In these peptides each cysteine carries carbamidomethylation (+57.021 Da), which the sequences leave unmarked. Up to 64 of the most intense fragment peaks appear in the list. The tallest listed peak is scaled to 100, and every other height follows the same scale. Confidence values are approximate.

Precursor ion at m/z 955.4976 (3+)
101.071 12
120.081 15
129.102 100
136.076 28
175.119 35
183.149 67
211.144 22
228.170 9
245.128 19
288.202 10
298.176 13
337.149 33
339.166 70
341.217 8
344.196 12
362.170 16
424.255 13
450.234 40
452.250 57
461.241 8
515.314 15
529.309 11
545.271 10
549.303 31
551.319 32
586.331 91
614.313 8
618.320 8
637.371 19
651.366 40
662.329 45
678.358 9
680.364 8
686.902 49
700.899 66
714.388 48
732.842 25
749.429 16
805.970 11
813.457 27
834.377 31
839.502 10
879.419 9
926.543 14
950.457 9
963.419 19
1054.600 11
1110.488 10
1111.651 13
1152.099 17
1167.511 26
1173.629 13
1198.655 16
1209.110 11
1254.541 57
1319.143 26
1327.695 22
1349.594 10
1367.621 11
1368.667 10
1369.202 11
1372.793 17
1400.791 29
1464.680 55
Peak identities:
y1 +R 175.12
y5 662.33
y7 +GD 834.38
y8 +E 963.42
y9 +F 1110.49
y10 +G 1167.51
y11 +S 1254.54
y12 +I 1367.62
y13 +P 1464.68
y13²⁺ 732.84
y20²⁺ 1152.10
y21²⁺ +N 1209.11
y23²⁺ +GY 1319.14
b2 +KV 228.17
b9²⁺ 529.31
b11²⁺ +PF 651.37
b12 +V 1400.79
b12²⁺ 700.90
b13²⁺ +P 749.43
b14²⁺ +I 805.97
b2-NH3 211.14
b5-NH3 545.27
a12 1372.79
PIS internal 298.18
PFV internal 344.20
immonium F 120.08
immonium Y 136.08
Possible sequences:
1. KVGYNPDK[Trimethyl]IPFVPISGFEGDNMIER (fairly confident)
Modified residues: trimethylation on K8 | Elemental formula: C131H202N32O38S | Calculated monoisotopic mass: 2863.4579 Da | Precursor error: +4.6 ppm | Explained intensity: 41% | Precursor neutral mass: 2863.471 Da | Order taken from the database: K1-V2, G3-Y4, P6-I9, P10-F11, G19-D20, N21-E24

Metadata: Material from Arabidopsis thaliana was analysed. Protease used: trypsin. Mass spectrometer: Q Exactive HF-X. Fragmentation method: HCD.